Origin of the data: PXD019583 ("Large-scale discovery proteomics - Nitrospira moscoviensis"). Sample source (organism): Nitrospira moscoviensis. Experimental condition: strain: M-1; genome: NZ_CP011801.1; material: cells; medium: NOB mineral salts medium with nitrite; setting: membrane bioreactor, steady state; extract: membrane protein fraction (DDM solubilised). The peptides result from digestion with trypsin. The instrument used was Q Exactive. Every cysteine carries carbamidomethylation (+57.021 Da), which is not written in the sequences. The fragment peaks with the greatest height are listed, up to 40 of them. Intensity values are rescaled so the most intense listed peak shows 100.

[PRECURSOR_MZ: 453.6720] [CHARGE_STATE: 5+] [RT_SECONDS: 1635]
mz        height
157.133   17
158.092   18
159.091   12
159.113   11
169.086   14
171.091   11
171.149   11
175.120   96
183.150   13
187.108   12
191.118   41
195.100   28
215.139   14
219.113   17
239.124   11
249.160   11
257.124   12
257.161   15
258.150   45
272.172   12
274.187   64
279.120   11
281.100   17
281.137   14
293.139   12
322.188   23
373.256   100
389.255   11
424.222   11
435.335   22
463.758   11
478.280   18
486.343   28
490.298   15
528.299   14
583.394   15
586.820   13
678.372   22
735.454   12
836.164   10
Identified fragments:
157.13 → a(2)+
158.09 → y(1)-NH3+
175.12 → y(1)+
257.16 → y(2)-NH3+
274.19 → y(2)+
322.19 → b(3)+
373.26 → y(3)+
478.28 → b(5)+
486.34 → y(4)+
528.30 → b(15)+++
583.39 → y(5)+
678.37 → b(13)++
Leading candidate: IAHGVIEAAKEVHINVPLVVR
Posterior probability: 0.90
Theoretical neutral mass: 2263.3165 Da | Precursor error: +3.2 ppm | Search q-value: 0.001 | From protein: Succinate--CoA ligase [ADP-forming] subunit beta (sucC, A0A0K2G945) | Taxon: Nitrospira moscoviensis | Measured neutral mass: 2263.324 Da | Order taken from the database: I1-H3, G4-V5, I6-H13, I14-N15